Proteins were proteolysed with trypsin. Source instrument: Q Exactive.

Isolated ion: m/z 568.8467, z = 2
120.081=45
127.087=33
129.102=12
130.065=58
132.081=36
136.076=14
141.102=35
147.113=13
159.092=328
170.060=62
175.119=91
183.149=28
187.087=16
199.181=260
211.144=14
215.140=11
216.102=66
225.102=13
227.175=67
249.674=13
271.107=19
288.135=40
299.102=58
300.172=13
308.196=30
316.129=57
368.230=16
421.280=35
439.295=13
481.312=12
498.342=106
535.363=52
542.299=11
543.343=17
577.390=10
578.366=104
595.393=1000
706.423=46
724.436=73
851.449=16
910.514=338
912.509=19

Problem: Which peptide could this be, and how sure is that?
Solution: IIWEPPILR
Conf.: 99%

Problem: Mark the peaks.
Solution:
- 175.119: y1
- 498.342: y4
- 249.674: y4(2+)
- 595.393: y5
- 724.436: y6
- 910.514: y7
- 227.175: b2
- 542.299: b4
- 481.312: y4-NH3
- 578.366: y5-NH3
- 706.423: y6-H2O
- 199.181: a2
- 183.149: internal PI-CO
- 211.144: internal PI
- 288.135: internal WE-CO
- 300.172: internal IW
- 308.196: internal PPI
- 316.129: internal WE
- 421.280: internal PPIL
- 159.092: immonium W

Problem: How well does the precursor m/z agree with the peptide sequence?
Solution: Against the calculated m/z of 568.8450, the error is +3.1 ppm.

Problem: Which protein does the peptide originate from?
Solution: Tryptophanase (tnaA, A0AA87NSF4, Treponema medium), residues 441 to 449 (shared; other genes: 1).

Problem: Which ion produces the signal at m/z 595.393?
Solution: The peak at m/z 595.393 belongs to y5, i.e. the last 5 residues (PPILR), charge 1+.

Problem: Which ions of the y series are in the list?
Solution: y1, y4, y5, y6 and y7.